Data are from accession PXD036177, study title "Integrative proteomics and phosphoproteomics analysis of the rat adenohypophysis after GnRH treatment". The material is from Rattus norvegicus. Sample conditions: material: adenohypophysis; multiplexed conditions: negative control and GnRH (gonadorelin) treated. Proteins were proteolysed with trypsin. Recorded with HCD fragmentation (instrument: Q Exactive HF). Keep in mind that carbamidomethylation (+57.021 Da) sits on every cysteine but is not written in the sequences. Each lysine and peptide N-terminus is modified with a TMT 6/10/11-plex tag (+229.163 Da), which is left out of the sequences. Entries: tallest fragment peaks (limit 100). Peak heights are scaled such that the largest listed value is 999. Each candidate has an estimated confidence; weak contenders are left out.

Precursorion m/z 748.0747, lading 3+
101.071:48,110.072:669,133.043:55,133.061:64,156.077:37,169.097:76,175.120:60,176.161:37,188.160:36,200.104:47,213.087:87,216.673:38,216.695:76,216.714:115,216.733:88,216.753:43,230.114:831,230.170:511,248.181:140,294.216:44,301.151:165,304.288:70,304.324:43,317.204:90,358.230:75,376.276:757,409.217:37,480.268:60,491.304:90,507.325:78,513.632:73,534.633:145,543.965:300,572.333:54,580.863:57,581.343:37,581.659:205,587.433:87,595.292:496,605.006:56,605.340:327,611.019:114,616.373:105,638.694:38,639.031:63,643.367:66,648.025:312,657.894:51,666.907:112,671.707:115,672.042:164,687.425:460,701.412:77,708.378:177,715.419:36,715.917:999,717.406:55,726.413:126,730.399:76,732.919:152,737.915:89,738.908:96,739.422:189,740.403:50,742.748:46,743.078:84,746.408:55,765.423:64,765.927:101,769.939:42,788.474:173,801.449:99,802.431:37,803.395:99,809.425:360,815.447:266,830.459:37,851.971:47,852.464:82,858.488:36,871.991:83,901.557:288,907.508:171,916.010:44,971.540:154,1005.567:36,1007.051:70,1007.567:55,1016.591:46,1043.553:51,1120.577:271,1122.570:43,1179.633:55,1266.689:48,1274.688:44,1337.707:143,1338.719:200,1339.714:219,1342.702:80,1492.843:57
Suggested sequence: KPVTEFATCHLAQAPN (very high)
Modified residues: only the fixed ones
Formula: C94[13C]8H162N24[15N]2O28S
Bonds covered: 12 of 15
Neutral mass: 2241.202 Da
Peak labels: y2+ = 230.114, imm(H) = 110.072, cleaved tag = 230.170, b10++ = 815.447, b12++ = 907.508, y3+ = 301.151, b13++ = 971.540, b8++ = 666.907, b7++ = 616.373, b9-H2O++ = 737.915, b1+ = 587.433, y2-NH3+ = 213.087, b11++ = 871.991, b5++ = 507.325, b14++ = 1007.051, y1+ = 133.061, b6++ = 580.863, b9+ = 1492.843, imm(C(cam)) = 133.043, b8-H2O++ = 657.894, imm(Q) = 101.071, b1++ = 294.216